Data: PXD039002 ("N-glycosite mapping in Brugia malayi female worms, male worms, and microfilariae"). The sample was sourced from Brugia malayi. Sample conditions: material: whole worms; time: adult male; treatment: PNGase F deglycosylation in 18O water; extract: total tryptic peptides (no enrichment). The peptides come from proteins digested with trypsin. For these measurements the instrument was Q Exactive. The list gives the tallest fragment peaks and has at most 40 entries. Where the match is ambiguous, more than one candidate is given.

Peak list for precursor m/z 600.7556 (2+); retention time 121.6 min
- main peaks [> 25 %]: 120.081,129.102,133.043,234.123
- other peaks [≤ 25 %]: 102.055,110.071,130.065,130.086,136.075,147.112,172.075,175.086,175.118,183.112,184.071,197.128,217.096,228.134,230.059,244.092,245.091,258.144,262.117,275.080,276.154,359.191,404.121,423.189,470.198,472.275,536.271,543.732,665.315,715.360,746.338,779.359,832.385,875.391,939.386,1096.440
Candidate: NFC(+57.02)NEIM(+15.99)EK (prob. 99%)
Modified residues: carbamidomethylation on C3 and oxidation on M7; Precursor mass error: +1.3 ppm; Share of listed intensity explained: 76%; Backbone bonds with an ion: 8 of 8; From protein: glutamine synthetase (Bm13752, A0A4E9F1V3); Location: 117-125; Species: Brugia malayi; Precursor neutral mass: 1199.497 Da
Matched peaks:
| m/z | ion |
|---|---|
| 147.112 | y1 |
| 276.154 | y2 |
| 423.189 | y3 |
| 536.271 | y4 |
| 665.315 | y5 |
| 779.359 | y6 |
| 939.386 | y7 |
| 470.198 | y7 2+ |
| 543.732 | y8 2+ |
| 262.117 | b2 |
| 129.102 | y1-H2O |
| 130.086 | y1-NH3 |
| 258.144 | y2-H2O |
| 359.191 | y3-CH4SO |
| 472.275 | y4-CH4SO |
| 715.360 | y6-CH4SO |
| 875.391 | y7-CH4SO |
| 245.091 | b2-NH3 |
| 234.123 | a2 |
| 244.092 | NE internal |
| 275.080 | C(+57.02)N internal |
| 404.121 | C(+57.02)NE internal |
| 102.055 | immonium E |
| 120.081 | immonium F |
| 133.043 | immonium C(cam) |